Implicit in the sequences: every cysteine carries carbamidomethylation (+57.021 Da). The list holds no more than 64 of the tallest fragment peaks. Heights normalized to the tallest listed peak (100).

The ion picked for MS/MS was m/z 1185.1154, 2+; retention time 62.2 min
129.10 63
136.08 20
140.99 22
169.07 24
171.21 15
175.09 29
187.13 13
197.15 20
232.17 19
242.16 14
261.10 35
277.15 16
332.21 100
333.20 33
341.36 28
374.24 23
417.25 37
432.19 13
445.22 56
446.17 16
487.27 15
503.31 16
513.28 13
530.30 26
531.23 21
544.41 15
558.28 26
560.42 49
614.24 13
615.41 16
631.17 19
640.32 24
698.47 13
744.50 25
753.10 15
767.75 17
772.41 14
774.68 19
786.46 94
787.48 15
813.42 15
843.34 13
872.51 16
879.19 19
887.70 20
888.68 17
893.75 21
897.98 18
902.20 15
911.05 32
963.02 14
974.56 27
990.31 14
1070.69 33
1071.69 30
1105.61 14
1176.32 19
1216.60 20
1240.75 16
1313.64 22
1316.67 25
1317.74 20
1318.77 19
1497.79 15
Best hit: APYILGEKPSPLESTPEGGLGEK
P(correct): 99%
Mods: none; Molecular formula: C106H169N25O36; Calculated monoisotopic mass: 2368.2162 Da; Mass error: +0.0 ppm; Share of listed intensity explained: 48%; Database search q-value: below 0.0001; Observed mass: 2368.216 Da; Order not shown by the fragments: A1-P2, P9-S10, L12-E13, P16-E17, G19-K23
Fragment matches:
129.10 63 y1-H2O
136.08 20 immonium Y
140.99 22 a2
169.07 24 b2
171.21 15 unassigned
175.09 29 unassigned
187.13 13 unassigned
197.15 20 unassigned
232.17 19 unassigned
242.16 14 unassigned
261.10 35 unassigned
277.15 16 unassigned
332.21 100 b3
333.20 33 unassigned
341.36 28 unassigned
374.24 23 unassigned
417.25 37 a4
432.19 13 unassigned
445.22 56 b4
446.17 16 unassigned
487.27 15 unassigned
503.31 16 y5
513.28 13 unassigned
530.30 26 a5
531.23 21 unassigned
544.41 15 unassigned
558.28 26 b5
560.42 49 y6
614.24 13 unassigned
615.41 16 b6
631.17 19 unassigned
640.32 24 unassigned
698.47 13 unassigned
744.50 25 b7
753.10 15 unassigned
767.75 17 unassigned
772.41 14 unassigned
774.68 19 unassigned
786.46 94 y8
787.48 15 y8 isotope
813.42 15 y16++
843.34 13 unassigned
872.51 16 b8
879.19 19 unassigned
887.70 20 y9
888.68 17 unassigned
893.75 21 unassigned
897.98 18 unassigned
902.20 15 unassigned
911.05 32 unassigned
963.02 14 unassigned
974.56 27 y10
990.31 14 unassigned
1070.69 33 unassigned
1071.69 30 unassigned
1105.61 14 unassigned
1176.32 19 precursor-H2O++
1216.60 20 y12
1240.75 16 unassigned
1313.64 22 y13
1316.67 25 unassigned
1317.74 20 unassigned
1318.77 19 unassigned
1497.79 15 y15

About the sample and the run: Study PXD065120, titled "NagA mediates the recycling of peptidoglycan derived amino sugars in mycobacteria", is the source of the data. The sample was taken from Mycolicibacterium smegmatis. The proteins had been digested by trypsin. The instrument in this experiment was Orbitrap Fusion. Fragment m/z values are accurate only to about 0.5.